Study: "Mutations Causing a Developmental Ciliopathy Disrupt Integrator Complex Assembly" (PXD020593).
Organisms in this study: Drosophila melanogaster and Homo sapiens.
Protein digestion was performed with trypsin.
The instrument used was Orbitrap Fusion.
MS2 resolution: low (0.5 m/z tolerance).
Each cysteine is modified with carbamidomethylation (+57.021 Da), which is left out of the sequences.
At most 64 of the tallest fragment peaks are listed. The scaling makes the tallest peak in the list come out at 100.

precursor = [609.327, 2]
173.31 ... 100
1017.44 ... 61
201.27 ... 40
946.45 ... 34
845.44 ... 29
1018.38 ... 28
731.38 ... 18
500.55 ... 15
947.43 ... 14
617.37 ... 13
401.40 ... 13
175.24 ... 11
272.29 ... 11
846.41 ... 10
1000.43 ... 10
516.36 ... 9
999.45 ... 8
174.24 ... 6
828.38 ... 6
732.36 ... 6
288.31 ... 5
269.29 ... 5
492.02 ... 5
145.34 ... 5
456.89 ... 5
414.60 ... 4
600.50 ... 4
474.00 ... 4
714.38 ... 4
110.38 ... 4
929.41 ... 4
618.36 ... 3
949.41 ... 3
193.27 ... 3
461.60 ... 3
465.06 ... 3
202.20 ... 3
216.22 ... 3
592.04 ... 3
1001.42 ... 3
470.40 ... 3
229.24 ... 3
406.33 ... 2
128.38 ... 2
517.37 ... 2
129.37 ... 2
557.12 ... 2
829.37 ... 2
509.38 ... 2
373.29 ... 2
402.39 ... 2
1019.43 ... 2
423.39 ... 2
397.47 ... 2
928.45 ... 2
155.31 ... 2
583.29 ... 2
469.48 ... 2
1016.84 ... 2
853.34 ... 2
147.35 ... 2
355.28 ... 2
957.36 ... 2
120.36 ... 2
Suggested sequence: SIATNNTDLLR, probability 0.99
Mods: none
Molecular formula: C50H88N16O19
Bond coverage: 9 of 10
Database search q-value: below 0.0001
Protein match: Integrator complex subunit 3 (IntS3, Q7PLS8)
Residues: 767-777
Species: Drosophila melanogaster
Order not shown by the fragments: S1-I2
Assigned peaks: 173.31 a2 | 175.24 y1 | 201.27 b2 | 272.29 b3 | 288.31 y2 | 355.28 b4-H2O | 373.29 b4 | 401.40 y3 | 402.39 y3+i | 423.39 y7^2 | 470.40 b5-NH3 | 474.00 y8^2 | 500.55 y9-H2O^2 | 509.38 y9^2 | 516.36 y4 | 517.37 y4+i | 583.29 b6-H2O | 617.37 y5 | 618.36 y5+i | 714.38 y6-NH3 | 731.38 y6 | 732.36 y6+i | 828.38 y7-NH3 | 829.37 y7-NH3+i | 845.44 y7 | 846.41 y7+i | 929.41 y8-NH3 | 946.45 y8 | 947.43 y8+i | 999.45 y9-H2O | 1000.43 y9-NH3 | 1001.42 y9-NH3+i | 1017.44 y9 | 1018.38 y9+i